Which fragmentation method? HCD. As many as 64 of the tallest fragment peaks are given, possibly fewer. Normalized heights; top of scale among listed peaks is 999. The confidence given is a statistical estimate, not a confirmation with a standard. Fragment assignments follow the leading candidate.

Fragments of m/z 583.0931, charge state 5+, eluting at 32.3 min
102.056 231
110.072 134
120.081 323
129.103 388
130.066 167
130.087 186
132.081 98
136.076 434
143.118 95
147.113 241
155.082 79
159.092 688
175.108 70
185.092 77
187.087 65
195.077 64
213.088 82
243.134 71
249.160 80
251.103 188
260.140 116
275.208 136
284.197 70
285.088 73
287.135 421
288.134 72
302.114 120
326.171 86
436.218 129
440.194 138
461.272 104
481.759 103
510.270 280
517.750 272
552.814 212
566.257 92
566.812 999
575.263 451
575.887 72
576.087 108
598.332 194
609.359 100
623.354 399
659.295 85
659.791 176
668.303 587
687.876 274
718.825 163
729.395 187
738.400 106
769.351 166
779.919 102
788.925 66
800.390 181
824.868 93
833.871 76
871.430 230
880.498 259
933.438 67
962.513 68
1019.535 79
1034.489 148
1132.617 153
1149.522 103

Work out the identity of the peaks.
102.056 -> immonium E | 110.072 -> immonium H | 129.103 -> y1-H2O | 130.087 -> y1-NH3 | 136.076 -> immonium Y | 147.113 -> y1 | 159.092 -> immonium W | 243.134 -> internal IE | 260.140 -> internal TW-CO | 275.208 -> y2 | 284.197 -> internal IGI | 288.134 -> internal TW | 302.114 -> internal WD | 436.218 -> y8++ | 461.272 -> y4 | 481.759 -> b7++ | 510.270 -> b8++ | 517.750 -> y9++ | 566.257 -> y10-H2O++ | 566.812 -> b9++ | 575.263 -> y10++ | 598.332 -> y5 | 623.354 -> b10++ | 659.295 -> y11-H2O++ | 659.791 -> y11-NH3++ | 668.303 -> y11++ | 687.876 -> b11++ | 718.825 -> y12++ | 729.395 -> b12-H2O++ | 738.400 -> b12++ | 769.351 -> y13++ | 779.919 -> b13-H2O++ | 788.925 -> b13++ | 800.390 -> y7 | 824.868 -> y14-H2O++ | 833.871 -> y14++ | 871.430 -> y8 | 962.513 -> b7 | 1019.535 -> b8 | 1034.489 -> y9 | 1132.617 -> b9 | 1149.522 -> y10

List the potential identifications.
KEKHYYIGIIETTWDYASDHGEKK [very high, 99%]

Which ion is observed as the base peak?
You are looking at b9++ at m/z 566.812, which corresponds to the first 9 residues (KEKHYYIGI), charge 2+.

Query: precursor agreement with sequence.
Calculation gives m/z 583.0910, hence an error of +3.5 ppm.

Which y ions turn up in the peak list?
y1, y2, y4, y5, y7, y8, y9, y10, y11, y12, y13 and y14.

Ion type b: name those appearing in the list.
b7, b8, b9, b10, b11, b12 and b13.